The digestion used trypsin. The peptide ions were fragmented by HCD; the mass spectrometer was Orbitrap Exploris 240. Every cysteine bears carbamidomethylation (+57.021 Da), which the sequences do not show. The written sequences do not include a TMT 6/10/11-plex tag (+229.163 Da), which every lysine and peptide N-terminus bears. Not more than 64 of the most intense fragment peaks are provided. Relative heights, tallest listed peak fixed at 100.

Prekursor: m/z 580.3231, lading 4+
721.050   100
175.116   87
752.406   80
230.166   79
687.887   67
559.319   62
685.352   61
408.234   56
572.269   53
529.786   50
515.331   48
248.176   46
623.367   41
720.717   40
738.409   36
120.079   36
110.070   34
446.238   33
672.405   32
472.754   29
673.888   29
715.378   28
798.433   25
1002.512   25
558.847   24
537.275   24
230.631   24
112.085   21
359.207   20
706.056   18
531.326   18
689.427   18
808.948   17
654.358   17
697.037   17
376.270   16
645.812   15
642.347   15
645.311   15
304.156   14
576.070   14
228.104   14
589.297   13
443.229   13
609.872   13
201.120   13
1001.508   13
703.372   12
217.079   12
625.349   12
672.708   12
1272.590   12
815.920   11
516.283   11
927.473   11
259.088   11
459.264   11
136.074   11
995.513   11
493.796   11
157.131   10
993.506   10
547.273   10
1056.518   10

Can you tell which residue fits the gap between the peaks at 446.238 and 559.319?
Gap: 113.081 | Match: leucine or isoleucine (L/I) | Residue mass: 113.084

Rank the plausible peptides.
ESIIKSEEELLERER
Estimated confidence: near certain
Alternatives: -

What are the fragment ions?
175.12 y1; 304.16 y2; 230.63 y3(2+); 589.30 y4; 408.23 y6(2+); 472.75 y7(2+); 537.28 y8(2+); 645.31 y10(2+); 359.21 b1; 446.24 b2; 559.32 b3; 672.41 b4; 515.33 b5(2+); 558.85 b6(2+); 623.37 b7(2+); 687.89 b8(2+); 752.41 b9(2+); 808.95 b10(2+); 443.23 y3-17; 572.27 y4-17; 685.35 y5-17; 798.43 y6-17; 927.47 y7-17; 1056.52 y8-17; 1272.59 y10-17; 531.33 a3; 201.12 internal SI; 217.08 internal SE; 259.09 internal EE; 703.37 internal KSEE; 112.09 imm(R-17); 230.17 tag ion; 645.81 y10(2+) isotope

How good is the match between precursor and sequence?
A theoretical m/z of 580.3296 puts the error at -11.3 ppm.

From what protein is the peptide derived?
SH3 and PX domain-containing protein 2B (Sh3pxd2b, A2AAY5), residues 527 to 541.

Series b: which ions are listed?
b1, b2, b3, b4, b5, b6, b7, b8, b9 and b10.

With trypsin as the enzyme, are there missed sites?
Uncut after K5 and R13; total 2.